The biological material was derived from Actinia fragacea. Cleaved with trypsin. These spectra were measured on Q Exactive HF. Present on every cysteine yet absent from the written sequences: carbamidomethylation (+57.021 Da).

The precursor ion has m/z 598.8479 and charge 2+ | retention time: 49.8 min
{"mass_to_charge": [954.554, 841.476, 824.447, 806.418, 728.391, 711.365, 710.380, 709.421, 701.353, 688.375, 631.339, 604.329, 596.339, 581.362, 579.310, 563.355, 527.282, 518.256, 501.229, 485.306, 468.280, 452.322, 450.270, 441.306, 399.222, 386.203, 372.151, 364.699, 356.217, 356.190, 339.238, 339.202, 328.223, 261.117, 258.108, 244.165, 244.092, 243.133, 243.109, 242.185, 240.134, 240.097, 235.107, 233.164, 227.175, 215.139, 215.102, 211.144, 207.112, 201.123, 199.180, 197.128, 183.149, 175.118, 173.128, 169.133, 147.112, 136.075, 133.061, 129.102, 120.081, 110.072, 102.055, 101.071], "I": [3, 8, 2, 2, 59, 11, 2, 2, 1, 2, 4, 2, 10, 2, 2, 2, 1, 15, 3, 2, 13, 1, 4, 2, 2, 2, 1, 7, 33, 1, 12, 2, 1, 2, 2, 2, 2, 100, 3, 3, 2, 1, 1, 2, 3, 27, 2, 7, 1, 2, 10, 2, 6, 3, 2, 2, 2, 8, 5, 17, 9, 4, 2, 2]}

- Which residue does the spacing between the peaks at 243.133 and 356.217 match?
  The residue mass of leucine or isoleucine (L/I) is 113.084, which matches the gap of 113.084.

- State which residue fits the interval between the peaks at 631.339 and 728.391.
  Delta = 97.052; match: proline (P) (residue mass 97.053).

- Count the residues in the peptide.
  10 residues.

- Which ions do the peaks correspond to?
  133.06	y1
261.12	y2
518.26	y4
631.34	y5
728.39	y6
364.70	y6^2
841.48	y7
954.55	y8
243.13	b2
356.22	b3
243.11	y2-H2O
244.09	y2-NH3
372.15	y3-H2O
501.23	y4-NH3
710.38	y6-H2O
711.37	y6-NH3
356.19	y6-NH3^2
824.45	y7-NH3
215.14	a2
328.22	a3
183.15	internal IP-CO
199.18	internal II-CO
211.14	internal IP
227.18	internal II
240.10	internal EQ-H2O
242.19	internal LK
258.11	internal EQ
339.24	internal PLK
386.20	internal KEQ
452.32	internal IPLK
468.28	internal PLKE
596.34	internal PLKEQ
101.07	Imm-Q
102.06	Imm-E

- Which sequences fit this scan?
  1. IEIIPLKEQN - 99%

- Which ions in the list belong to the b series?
  b2 and b3.

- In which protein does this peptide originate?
  Heat shock protein HSP 90-alpha-like (LOC116301725, A0A6P8IJR4, Actinia tenebrosa), residues 77 to 86.